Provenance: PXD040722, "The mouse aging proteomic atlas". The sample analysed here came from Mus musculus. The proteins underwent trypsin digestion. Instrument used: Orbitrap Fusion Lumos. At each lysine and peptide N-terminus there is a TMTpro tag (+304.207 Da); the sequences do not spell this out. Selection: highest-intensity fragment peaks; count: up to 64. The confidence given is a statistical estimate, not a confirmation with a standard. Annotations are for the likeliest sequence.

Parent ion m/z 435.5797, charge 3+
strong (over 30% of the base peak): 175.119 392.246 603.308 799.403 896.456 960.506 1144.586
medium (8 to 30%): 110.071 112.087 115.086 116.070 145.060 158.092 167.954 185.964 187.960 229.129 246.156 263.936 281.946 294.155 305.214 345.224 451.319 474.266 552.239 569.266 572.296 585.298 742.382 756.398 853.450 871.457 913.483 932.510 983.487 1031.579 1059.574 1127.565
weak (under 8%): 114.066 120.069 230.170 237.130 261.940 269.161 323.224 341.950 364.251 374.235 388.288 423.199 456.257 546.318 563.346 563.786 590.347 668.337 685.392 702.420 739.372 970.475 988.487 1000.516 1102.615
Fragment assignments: {"112.087": "R-NH3 immonium", "158.092": "y1-NH3", "175.119": "y1", "229.129": "y2-NH3", "246.156": "y2", "305.214": "cleaved tag", "345.224": "y3", "364.251": "a1", "392.246": "b1", "456.257": "y4-H2O", "474.266": "y4", "546.318": "b3", "569.266": "PGREE internal", "585.298": "y5-H2O", "603.308": "y5", "668.337": "PGREEV internal", "685.392": "b4-NH3", "702.420": "b4", "742.382": "y6-NH3", "799.403": "y7-NH3", "896.456": "y8-NH3", "913.483": "y8", "932.510": "a6", "960.506": "b6", "1031.579": "a7", "1059.574": "b7"}
Proposed sequence: SPGREEVAR
ID confidence: secure
Formula: C48[13C]7H94N16[15N]2O18
Precursor error: +0.3 ppm
Matched intensity: 58%
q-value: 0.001
Precursor neutral mass: 1303.717 Da